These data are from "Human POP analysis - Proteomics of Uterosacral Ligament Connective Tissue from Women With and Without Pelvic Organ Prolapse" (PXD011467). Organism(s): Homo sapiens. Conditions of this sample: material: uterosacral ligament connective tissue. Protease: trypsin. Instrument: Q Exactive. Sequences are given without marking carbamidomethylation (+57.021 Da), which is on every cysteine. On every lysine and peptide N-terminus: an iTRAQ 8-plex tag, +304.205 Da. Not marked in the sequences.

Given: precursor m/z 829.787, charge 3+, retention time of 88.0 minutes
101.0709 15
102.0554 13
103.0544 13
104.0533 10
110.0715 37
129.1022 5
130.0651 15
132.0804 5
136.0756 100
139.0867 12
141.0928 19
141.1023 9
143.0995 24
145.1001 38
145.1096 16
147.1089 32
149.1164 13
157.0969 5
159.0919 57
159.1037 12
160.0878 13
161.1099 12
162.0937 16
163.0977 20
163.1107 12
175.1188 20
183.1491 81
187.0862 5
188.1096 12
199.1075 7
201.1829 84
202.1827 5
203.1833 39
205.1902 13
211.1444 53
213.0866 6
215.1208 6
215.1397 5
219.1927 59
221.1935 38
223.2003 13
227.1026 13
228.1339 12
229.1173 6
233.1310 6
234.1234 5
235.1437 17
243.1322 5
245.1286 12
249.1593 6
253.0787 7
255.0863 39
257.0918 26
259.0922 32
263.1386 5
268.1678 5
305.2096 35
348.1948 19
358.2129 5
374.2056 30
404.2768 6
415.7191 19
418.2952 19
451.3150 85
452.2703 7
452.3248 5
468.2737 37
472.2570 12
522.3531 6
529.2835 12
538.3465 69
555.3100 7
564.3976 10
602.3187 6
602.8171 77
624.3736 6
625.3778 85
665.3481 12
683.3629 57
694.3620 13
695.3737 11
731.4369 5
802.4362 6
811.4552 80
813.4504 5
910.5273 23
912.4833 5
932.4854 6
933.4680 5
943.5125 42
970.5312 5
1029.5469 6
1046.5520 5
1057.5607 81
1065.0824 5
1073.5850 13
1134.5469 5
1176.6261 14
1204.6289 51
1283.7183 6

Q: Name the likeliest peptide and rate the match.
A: YSQFINFPIYVWSSK
Posterior probability: 0.99

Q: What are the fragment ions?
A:
ion	m/z
immonium Q	101.07
immonium Y	136.08
immonium W	159.09
whole tag	305.21
int(FPI)	358.21
int(PIY)	374.21
y1	451.32
b1	468.27
y2	538.35
b2	555.31
y3	625.38
b3-H2O	665.35
b3	683.36
y4	811.46
y5	910.53
b5	943.51
b6	1057.56
y6	1073.59
a7	1176.63
b7	1204.63
y8	1283.72

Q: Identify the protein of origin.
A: Endoplasmin (HSP90B1, P14625), residues 271 to 285.

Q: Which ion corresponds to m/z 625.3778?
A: Peak m/z 625.3778 -> y3: the last 3 residues (SSK), charge 1+.

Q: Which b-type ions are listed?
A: b1, b2, b3, b5, b6 and b7.

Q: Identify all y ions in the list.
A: y1, y2, y3, y4, y5, y6 and y8.